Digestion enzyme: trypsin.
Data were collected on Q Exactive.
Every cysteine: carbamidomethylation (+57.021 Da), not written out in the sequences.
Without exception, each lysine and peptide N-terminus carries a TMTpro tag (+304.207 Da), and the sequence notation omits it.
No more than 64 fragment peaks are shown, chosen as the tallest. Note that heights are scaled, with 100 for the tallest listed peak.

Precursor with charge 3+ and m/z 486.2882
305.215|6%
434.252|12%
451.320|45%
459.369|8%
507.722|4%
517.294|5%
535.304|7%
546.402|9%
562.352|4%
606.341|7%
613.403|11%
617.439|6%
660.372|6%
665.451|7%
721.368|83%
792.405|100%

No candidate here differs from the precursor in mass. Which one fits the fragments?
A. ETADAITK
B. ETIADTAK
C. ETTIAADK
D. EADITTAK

Result: A, ETADAITK.

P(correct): 0.99
Identified fragments: y1 at 451.32, y3 at 665.45, b1 at 434.25, b2 at 535.30, b3 at 606.34, b4 at 721.37, b5 at 792.41, b2-H2O at 517.29, cleaved tag at 305.22